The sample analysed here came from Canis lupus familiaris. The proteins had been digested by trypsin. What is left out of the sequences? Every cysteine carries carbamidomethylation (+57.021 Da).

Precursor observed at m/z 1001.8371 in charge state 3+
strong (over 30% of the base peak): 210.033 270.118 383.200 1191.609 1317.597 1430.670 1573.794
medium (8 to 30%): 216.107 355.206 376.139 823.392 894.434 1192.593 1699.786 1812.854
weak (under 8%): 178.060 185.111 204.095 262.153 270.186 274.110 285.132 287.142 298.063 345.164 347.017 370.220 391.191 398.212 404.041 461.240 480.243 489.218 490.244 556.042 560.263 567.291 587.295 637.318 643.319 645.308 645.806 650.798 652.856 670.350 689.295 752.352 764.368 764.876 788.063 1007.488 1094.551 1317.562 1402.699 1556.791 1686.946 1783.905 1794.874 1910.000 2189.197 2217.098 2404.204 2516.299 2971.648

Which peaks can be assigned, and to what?
391.19: y3; 490.24: y4; 637.32: y5; 752.35: y6; 823.39: y7; 894.43: y8; 1007.49: y9; 1094.55: y10; 1191.61: y11; 652.86: y12++; 1573.79: y15; 216.11: b2; 376.14: b3; 489.22: b4; 560.26: b5; 689.30: b6; 1317.56: b11; 1430.67: b12; 764.37: b13++; 1699.79: b15; 1812.85: b16; 587.30: y11-H2O++; 1402.70: y13-NH3; 1556.79: y15-NH3; 650.80: b11-NH3++; 1794.87: b16-H2O; 345.16: internal-CLA; 383.20: internal-LPGD; 567.29: internal-PGDLPS; 764.88: b13++ isotope; 1192.59: y11 isotope

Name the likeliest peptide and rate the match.
SQCLAEVERDELPGDLPSLAADFVEDK
Certainty: 90%